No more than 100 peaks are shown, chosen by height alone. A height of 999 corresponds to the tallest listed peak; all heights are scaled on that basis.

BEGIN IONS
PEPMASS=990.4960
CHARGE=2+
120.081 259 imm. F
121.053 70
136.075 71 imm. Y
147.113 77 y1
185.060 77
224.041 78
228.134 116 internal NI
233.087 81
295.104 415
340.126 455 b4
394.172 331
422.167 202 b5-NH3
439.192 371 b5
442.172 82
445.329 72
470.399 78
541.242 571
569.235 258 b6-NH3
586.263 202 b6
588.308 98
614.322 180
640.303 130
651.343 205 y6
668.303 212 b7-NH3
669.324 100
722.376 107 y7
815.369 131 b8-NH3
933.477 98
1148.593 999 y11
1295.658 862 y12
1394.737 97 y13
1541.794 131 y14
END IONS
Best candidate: GD[Dehydrated]ANVFVFPSLEAGNIGYK
Conf.: 35%
Also possible: none
Precursor neutral mass: 1978.977 Da

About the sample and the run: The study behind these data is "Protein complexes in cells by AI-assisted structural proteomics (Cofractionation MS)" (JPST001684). The sample was sourced from Bacillus subtilis subsp. subtilis str. 168. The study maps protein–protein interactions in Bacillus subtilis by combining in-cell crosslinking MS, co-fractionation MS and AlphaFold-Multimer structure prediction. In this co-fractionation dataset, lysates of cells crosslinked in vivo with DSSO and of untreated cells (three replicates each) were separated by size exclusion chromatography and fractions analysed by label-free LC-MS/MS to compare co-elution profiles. Conditions of this sample: strain: 168. Proteins were digested with trypsin. These spectra were measured on Q Exactive.